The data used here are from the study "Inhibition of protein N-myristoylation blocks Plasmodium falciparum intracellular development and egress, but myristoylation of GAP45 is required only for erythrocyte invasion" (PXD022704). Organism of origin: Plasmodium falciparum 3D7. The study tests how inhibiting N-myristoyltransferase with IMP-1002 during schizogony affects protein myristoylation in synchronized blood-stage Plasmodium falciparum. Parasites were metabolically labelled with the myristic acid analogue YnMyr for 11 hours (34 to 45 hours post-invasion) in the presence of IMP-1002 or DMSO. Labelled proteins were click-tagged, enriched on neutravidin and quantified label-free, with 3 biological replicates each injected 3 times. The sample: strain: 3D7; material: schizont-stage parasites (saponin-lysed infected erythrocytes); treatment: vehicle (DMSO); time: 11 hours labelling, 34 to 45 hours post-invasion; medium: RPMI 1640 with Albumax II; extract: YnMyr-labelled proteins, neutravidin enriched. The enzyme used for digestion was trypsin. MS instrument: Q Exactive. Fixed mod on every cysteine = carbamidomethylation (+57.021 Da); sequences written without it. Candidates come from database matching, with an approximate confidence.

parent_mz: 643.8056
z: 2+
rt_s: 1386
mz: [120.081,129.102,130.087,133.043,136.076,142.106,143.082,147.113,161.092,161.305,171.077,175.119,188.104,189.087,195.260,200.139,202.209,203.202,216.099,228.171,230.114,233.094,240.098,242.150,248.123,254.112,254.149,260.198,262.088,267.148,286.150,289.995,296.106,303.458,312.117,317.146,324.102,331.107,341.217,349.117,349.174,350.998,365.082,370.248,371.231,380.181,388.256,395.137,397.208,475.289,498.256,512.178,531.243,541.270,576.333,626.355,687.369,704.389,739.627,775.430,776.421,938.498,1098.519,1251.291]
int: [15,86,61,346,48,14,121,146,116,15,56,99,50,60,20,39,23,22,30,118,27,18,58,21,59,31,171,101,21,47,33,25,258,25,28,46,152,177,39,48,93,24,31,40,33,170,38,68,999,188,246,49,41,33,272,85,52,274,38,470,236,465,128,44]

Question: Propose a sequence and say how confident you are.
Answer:
  STCYAQTSQIK (confidence 99%)

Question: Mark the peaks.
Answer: y1 +K (147.113), y2 +I (260.198), y3 +Q (388.256), y4 +S (475.289), y5 +T (576.333), y6 +Q (704.389), y7 +A (775.430), y8 +Y (938.498), y9 +C (1098.519), b2 +ST (189.087), b3 +C (349.117), b4 +Y (512.178), y1-H2O (129.102), y1-NH3 (130.087), y3-H2O (370.248), y3-NH3 (371.231), y6-NH3 (687.369), b2-H2O (171.077), b3-H2O (331.107), a2 (161.092), internal QTS (317.146), internal CYA (395.137), C(cam) immonium (133.043), Y immonium (136.076)

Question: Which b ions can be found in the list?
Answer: b2, b3 and b4.

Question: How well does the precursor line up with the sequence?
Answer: The m/z calculates to 643.8059, so the error is -0.5 ppm.

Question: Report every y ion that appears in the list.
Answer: y1, y2, y3, y4, y5, y6, y7, y8 and y9.